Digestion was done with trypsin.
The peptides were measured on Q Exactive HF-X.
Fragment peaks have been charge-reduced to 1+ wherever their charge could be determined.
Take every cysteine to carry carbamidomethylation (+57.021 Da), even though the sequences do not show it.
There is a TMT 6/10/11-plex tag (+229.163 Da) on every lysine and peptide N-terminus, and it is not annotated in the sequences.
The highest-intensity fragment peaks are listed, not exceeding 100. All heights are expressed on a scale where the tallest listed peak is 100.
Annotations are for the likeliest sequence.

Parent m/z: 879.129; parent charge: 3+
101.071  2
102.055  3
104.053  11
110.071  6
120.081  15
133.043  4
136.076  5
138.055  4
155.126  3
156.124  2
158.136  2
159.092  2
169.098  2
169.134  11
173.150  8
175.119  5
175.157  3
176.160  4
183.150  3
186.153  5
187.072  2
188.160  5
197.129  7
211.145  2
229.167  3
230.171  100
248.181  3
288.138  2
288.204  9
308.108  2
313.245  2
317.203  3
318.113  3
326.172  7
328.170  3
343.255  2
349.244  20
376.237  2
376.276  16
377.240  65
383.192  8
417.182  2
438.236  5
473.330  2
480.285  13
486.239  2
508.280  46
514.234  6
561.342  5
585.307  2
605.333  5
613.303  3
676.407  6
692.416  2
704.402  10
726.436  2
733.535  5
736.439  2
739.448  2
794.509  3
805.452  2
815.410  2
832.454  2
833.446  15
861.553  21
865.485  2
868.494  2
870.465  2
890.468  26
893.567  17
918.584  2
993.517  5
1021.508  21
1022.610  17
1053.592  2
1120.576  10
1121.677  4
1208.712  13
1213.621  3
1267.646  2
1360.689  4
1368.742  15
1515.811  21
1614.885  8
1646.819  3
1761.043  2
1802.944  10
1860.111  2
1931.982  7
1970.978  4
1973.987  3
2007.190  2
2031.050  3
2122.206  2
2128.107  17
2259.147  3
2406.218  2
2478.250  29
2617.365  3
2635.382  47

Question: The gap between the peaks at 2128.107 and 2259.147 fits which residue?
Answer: The interval measures 131.040 and matches methionine (M), residue mass 131.040.

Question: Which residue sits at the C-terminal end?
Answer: K = lysine.

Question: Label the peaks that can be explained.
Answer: 230.171 [cleaved tag]; 377.240 [b1]; 2635.382 [parent]; 508.280 [b2]; 890.468 [b6]; 1515.811 [y8]; 1021.508 [b7]; 349.244 [a1]; 2128.107 [y14]; 893.567 [y3]; 1022.610 [y4]; 376.276 [y1]; 1368.742 [y7]; 120.081 [imm(F)]; 833.446 [b5]; 1208.712 [y6]; 480.285 [a2]; 104.053 [imm(M)]; 169.134 [int PV-CO]; 704.402 [b4]; 1802.944 [y11]; 1120.576 [b8]; 1614.885 [y9]; 383.192 [int PVEG]; 197.129 [int PV]; 1931.982 [y12]; 326.172 [int PVE]; 514.234 [int PVEGM]; 676.407 [a4]; 561.342 [y5 2+]; 993.517 [a7]; 733.535 [y2]; 605.333 [b3]; 133.043 [imm(C(cam))]; 1121.677 [y5]; 2259.147 [y15]; 102.055 [imm(E)]; 328.170 [int MPV]; 318.113 [int EGM]; 613.303 [int PVEGMV]; 2031.050 [y13]; 1267.646 [b9]; 288.138 [int GMV]; 805.452 [a5]; 187.072 [int EG]; 417.182 [int VEGM]; 308.108 [int FC]

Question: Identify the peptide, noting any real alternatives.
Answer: FMPVEGMVFCSVECKK (confidence 99%)

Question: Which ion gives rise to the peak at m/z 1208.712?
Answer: The peak at m/z 1208.712 belongs to y6, i.e. the last 6 residues (SVECKK), charge 1+.

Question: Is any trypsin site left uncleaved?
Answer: 1; cleavage was missed after K15.

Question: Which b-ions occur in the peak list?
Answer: b1, b2, b3, b4, b5, b6, b7, b8 and b9.

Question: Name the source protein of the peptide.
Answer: Testin (TES, Q9UGI8), residues 403 to 418.